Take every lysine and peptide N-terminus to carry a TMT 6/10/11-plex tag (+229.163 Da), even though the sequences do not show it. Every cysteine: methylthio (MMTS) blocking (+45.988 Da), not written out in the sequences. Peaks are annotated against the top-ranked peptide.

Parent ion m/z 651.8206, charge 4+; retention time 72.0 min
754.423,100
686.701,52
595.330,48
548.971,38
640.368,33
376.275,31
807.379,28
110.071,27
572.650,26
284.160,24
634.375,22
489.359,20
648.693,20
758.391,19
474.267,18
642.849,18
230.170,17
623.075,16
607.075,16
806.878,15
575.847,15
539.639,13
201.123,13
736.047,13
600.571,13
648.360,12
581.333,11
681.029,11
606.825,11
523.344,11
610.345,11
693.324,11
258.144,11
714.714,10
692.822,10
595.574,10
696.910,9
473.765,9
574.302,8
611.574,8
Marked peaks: 110.071 = Imm-H, 201.123 = y2-H3PO4+, 230.170 = tag ion, 548.971 = b10+++, 572.650 = b11+++, 575.847 = b6++, 610.345 = b12+++, 640.368 = b7++, 648.360 = b13+++, 648.693 = b13+++ M+1, 686.701 = b14+++, 696.910 = b8++, 754.423 = b9++
Peptide: YKAISEELDHALNDM[Oxidation]TS[Phospho]I - fairly confident; alternatively YKAISEELDHALNDM[Oxidation]T[Phospho]SI - doubtful
The fragments leave the site open.
Molecular formula: C104[13C]8H181N24[15N]2O40PS; Monoisotopic mass: 2603.2596 Da; Explained intensity: 46%; Bond coverage: 9 of 17; Taxon: Mus musculus

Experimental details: The sample derives from Mus musculus. Experimental condition: strain: C57BL/6J; material: quadriceps muscle; extract: TiO2 phosphopeptide enrichment (acetyl-lysine flow-through); sex: female; mixed groups: young, aged, aged + Corylin, pooled reference. The digesting enzyme was trypsin. Instrument | Orbitrap Fusion Lumos.